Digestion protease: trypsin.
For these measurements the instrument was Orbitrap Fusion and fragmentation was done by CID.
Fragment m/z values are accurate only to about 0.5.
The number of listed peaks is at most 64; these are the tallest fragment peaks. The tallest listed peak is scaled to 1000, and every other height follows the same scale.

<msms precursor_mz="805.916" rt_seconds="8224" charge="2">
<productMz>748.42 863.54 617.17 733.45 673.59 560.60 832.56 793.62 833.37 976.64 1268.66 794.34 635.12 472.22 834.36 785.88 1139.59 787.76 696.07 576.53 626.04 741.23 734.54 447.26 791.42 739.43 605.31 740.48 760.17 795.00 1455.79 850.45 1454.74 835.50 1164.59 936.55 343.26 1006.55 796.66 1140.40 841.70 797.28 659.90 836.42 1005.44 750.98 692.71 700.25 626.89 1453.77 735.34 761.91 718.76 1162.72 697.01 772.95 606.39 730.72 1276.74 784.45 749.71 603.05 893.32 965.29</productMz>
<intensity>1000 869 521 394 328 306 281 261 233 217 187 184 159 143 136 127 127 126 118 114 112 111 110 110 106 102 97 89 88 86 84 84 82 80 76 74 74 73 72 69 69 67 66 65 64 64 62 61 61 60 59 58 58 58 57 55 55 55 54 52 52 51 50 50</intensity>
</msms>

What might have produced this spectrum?
[TMT6plex]-LEYLDLWNC[Carbamidomethyl]R (0.99)

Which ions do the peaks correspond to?
b_1 343.26; b_2 472.22; y_4-H2O or b_3-H2O 617.17; y_9-H2O++ 626.04; y_5 or b_4 748.42; y_6 or b_5 863.54; b_6 or y_7 976.64; y_8 1139.59; y_8 isotope 1140.40; b_7 1162.72; y_9 1268.66; b_8 1276.74

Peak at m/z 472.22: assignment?
At m/z 472.22: b_2, corresponding to the first 2 residues (LE), charge 1+.

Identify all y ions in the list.
y8 and y9.